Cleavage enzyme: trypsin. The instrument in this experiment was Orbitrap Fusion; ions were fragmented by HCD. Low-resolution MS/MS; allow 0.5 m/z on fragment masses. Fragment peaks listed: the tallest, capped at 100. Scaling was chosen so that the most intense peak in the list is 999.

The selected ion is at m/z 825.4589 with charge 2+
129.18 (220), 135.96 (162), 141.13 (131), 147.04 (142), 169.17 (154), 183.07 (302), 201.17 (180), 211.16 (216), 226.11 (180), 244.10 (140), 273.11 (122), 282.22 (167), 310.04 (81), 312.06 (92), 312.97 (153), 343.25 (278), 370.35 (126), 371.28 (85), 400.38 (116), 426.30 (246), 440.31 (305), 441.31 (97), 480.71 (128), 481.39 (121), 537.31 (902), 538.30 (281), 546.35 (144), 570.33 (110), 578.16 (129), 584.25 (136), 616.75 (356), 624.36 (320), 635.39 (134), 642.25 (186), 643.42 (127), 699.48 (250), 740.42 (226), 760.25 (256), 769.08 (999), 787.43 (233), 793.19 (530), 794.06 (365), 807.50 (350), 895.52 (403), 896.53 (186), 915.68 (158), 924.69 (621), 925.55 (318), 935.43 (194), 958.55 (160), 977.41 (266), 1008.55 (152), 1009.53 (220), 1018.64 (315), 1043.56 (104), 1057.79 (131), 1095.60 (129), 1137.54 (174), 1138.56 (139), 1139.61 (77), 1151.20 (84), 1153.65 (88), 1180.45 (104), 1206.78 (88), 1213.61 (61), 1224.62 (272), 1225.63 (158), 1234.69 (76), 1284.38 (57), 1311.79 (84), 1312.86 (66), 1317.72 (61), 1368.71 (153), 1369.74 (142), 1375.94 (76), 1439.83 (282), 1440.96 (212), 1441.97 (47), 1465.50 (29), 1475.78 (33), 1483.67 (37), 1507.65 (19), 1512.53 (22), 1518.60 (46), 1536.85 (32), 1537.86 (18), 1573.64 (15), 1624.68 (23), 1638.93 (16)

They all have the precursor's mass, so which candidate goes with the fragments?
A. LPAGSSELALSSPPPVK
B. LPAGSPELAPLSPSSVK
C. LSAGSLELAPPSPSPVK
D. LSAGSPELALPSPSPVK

Best fit: A

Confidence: 99%
Peak identities:
ion	m/z
y1-H2O	129.18
y1	147.04
a2	183.07
b2	211.16
b3	282.22
y3	343.25
b5	426.30
y4	440.31
y4 M+1	441.31
y5	537.31
y5 M+1	538.30
y6	624.36
b7	642.25
y16 2+	769.08
y8-NH3	807.50
y9	895.52
y9 M+1	896.53
y10 or b11-H2O	1008.55
b12-H2O	1095.60
y11	1137.54
y11 M+1	1138.56
y12	1224.62
y12 M+1	1225.63
y13	1311.79
y13 M+1	1312.86
y14	1368.71
y14 M+1	1369.74
y15	1439.83
y15 M+1	1440.96
a16	1475.78
y16	1536.85
y16 M+1	1537.86